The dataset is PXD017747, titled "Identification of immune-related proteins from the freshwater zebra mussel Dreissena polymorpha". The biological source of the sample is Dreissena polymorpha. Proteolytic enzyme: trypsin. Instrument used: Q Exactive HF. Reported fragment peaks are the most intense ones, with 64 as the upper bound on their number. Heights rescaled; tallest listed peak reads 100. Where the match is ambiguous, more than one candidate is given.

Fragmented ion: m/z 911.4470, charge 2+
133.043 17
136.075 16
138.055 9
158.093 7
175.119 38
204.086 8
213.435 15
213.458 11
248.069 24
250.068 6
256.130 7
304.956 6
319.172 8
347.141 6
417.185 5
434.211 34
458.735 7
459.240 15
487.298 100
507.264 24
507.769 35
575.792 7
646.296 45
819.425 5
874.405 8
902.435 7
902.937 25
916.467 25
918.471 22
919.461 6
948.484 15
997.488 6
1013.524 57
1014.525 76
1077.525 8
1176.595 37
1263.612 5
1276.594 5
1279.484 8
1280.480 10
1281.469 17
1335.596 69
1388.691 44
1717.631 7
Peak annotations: 136.075: immonium Y | 158.093: y1-NH3 | 175.119: y1 | 417.185: b3-NH3 | 434.211: b3 | 487.298: y5 | 646.296: b5 | 874.405: b7 | 902.435: p-H2O++ | 902.937: p-NH3++ | 948.484: y9 | 1077.525: y10 | 1176.595: y11 | 1335.596: b11 | 1388.691: y13
Match: YNRPDVEFQADVGGVR (strong, 90%)
Theoretical neutral mass: 1820.8806 Da; Mass error: -0.6 ppm; Intensity explained: 50%; Backbone bonds with an ion: 6 of 15; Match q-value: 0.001; Source protein: Uncharacterized protein (DPMN_031324, A0A9D4RH80); Protein positions: 1910-1925; Precursor neutral mass: 1820.879 Da; Order not fixed by the main ion series: Y1-R3, P4-D5, F8-D11, V12-V15